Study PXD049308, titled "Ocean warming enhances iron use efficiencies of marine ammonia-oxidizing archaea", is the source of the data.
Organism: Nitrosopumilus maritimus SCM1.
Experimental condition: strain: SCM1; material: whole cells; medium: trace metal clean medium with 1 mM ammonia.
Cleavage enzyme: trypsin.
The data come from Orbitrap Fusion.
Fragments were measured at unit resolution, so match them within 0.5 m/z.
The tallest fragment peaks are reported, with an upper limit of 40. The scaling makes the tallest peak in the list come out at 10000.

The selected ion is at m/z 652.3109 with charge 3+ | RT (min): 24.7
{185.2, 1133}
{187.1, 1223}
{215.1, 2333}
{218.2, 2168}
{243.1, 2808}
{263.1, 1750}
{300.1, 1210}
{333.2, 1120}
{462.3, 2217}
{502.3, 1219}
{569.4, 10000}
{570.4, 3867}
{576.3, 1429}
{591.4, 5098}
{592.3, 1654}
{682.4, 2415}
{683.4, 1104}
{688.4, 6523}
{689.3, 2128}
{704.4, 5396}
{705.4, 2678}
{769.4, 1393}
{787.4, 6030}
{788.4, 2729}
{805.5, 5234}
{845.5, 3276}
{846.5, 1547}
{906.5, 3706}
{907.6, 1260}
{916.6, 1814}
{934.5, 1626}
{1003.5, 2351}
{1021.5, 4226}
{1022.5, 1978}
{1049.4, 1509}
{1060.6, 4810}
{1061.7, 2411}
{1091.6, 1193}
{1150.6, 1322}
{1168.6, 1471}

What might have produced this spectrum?
VKDSEEVFDTTLEEDAK
Confidence: very high
Lower-ranked matches: none

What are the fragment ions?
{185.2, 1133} unassigned
{187.1, 1223} unassigned
{215.1, 2333} unassigned
{218.2, 2168} y2
{243.1, 2808} unassigned
{263.1, 1750} unassigned
{300.1, 1210} unassigned
{333.2, 1120} y3
{462.3, 2217} y4
{502.3, 1219} y9-H2O 2+
{569.4, 10000} unassigned
{570.4, 3867} unassigned
{576.3, 1429} unassigned
{591.4, 5098} y5
{592.3, 1654} y5 13C
{682.4, 2415} unassigned
{683.4, 1104} unassigned
{688.4, 6523} b6
{689.3, 2128} b6 13C
{704.4, 5396} y6
{705.4, 2678} y6 13C
{769.4, 1393} b7-H2O
{787.4, 6030} b7
{788.4, 2729} unassigned
{805.5, 5234} y7
{845.5, 3276} unassigned
{846.5, 1547} unassigned
{906.5, 3706} y8
{907.6, 1260} y8 13C
{916.6, 1814} unassigned
{934.5, 1626} b8
{1003.5, 2351} y9-H2O
{1021.5, 4226} y9
{1022.5, 1978} y9 13C
{1049.4, 1509} b9
{1060.6, 4810} unassigned
{1061.7, 2411} unassigned
{1091.6, 1193} unassigned
{1150.6, 1322} b10
{1168.6, 1471} y10

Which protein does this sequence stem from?
Peptidyl-prolyl cis-trans isomerase (Nmar_1730, A9A2U9), residues 17 to 33.

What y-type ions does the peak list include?
y2, y3, y4, y5, y6, y7, y8, y9 and y10.

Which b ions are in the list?
b6, b7, b8, b9 and b10.

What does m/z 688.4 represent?
At m/z 688.4: b6, corresponding to the first 6 residues (VKDSEE), charge 1+.